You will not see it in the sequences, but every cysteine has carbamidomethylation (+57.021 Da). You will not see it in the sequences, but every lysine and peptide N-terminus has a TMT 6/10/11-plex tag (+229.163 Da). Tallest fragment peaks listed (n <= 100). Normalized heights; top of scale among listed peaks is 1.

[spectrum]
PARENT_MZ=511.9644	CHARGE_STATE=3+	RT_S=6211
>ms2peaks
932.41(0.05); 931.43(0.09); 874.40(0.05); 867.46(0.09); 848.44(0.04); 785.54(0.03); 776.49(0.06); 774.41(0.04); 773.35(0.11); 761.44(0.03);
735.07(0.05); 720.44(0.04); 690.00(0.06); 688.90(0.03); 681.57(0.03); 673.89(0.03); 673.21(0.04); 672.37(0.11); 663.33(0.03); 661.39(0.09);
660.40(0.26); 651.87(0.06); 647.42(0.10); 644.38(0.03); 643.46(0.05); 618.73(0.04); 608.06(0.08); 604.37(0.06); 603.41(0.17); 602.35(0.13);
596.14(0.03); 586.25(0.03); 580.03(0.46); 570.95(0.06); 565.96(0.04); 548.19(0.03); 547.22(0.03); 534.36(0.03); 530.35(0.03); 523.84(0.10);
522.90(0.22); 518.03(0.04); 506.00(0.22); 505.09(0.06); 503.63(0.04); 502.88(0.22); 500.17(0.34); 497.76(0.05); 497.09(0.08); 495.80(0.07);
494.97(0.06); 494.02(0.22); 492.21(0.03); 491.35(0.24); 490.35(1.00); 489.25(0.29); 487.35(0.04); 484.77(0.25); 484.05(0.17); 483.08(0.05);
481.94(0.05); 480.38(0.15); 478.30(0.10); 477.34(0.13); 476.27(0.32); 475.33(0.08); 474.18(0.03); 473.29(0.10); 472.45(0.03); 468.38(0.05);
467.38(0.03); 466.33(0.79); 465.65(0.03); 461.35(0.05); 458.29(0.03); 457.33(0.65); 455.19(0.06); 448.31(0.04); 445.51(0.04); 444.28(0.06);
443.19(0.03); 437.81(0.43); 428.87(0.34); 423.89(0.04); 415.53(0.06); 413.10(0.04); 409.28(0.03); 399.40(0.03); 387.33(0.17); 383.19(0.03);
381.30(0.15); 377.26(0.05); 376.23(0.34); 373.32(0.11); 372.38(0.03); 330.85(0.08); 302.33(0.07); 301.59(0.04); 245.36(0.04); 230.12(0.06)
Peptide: unassigned
Measured neutral mass: 1532.871 Da

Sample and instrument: The sample material stems from Mus musculus. For digestion, trypsin was used. Recorded with CID fragmentation (instrument: Orbitrap Fusion Lumos). Fragment tolerance: 0.5 m/z.